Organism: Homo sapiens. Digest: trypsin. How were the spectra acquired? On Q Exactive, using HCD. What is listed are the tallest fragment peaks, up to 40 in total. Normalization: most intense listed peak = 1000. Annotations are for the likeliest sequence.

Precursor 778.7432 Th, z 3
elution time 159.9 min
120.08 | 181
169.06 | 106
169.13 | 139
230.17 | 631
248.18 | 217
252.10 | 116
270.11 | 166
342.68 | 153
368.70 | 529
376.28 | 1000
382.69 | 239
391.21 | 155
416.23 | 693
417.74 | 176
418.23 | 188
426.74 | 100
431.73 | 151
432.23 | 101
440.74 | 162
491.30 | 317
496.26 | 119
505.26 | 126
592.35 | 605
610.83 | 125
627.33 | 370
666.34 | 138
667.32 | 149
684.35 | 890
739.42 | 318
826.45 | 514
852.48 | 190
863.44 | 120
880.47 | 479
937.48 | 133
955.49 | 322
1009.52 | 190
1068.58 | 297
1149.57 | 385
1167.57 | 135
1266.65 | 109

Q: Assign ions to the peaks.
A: 376.28: y1 +K(tmt); 491.30: y2 +D; 592.35: y3 +T; 739.42: y4 +F; 826.45: y5 +S; 955.49: y6 +E; 1068.58: y7 +I; 416.23: b2 +(tmt)-AD; 627.33: b4 +PN; 684.35: b5 +G; 880.47: b7 +PV; 1009.52: b8 +E; 1266.65: b11 +GTV; 937.48: y6-H2O; 666.34: b5-H2O; 667.32: b5-NH3; 863.44: b7-NH3; 1149.57: b10-H2O; 852.48: a7; 120.08: imm F; 230.17: whole tag

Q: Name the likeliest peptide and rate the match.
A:
1. (tmt)-ADPNGPVEGTVIESFTDK(tmt), probability 0.99

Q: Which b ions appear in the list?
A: b2, b4, b5, b7, b8 and b11.

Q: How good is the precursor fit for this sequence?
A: Theoretical m/z = 778.7458, thus error = -3.4 ppm.

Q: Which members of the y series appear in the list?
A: y1, y2, y3, y4, y5, y6 and y7.

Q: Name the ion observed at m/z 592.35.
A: mz=592.35; ion=y3; description=the last 3 residues (TDK), charge 1+